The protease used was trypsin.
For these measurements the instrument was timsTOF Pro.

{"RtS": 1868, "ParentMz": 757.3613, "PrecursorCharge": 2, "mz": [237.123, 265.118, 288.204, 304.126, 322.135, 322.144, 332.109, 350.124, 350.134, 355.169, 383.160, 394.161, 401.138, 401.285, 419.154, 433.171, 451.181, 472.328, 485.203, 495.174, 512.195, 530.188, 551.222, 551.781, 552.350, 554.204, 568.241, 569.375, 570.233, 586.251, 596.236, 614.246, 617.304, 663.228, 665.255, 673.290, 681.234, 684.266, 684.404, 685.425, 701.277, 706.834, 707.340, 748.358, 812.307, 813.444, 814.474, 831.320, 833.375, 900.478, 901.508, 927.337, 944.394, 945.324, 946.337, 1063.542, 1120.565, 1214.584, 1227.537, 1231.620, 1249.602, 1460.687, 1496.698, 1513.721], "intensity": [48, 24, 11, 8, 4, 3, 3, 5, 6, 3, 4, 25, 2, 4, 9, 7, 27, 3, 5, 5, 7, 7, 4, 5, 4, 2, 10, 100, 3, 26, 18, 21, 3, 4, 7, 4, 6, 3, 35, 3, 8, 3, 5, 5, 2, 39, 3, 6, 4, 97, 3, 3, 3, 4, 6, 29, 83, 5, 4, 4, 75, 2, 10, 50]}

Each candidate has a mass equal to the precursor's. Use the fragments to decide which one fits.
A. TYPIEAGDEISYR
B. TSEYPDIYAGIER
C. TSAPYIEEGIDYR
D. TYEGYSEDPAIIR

D, TYEGYSEDPAIIR. The number of matched b and y ions is 3 for A, 1 for B, 1 for C and 16 for D.

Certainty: confident
Labelled peaks: 237.12 is a2, 265.12 is b2, 288.20 is y2, 332.11 is int SED, 350.13 is int YEG, 394.16 is b3, 401.29 is y3, 433.17 is b4-H2O, 451.18 is b4, 472.33 is y4, 495.17 is int YSED, 551.78 is y10-H2O++, 552.35 is y5-NH3, 569.38 is y5, 586.25 is a5, 596.24 is b5-H2O, 614.25 is b5, 684.40 is y6, 701.28 is b6, 706.83 is y12++, 748.36 is prec-H2O++, 812.31 is b7-H2O, 813.44 is y7, 900.48 is y8, 927.34 is b8-H2O, 1063.54 is y9, 1120.57 is y10, 1249.60 is y11, 1513.72 is prec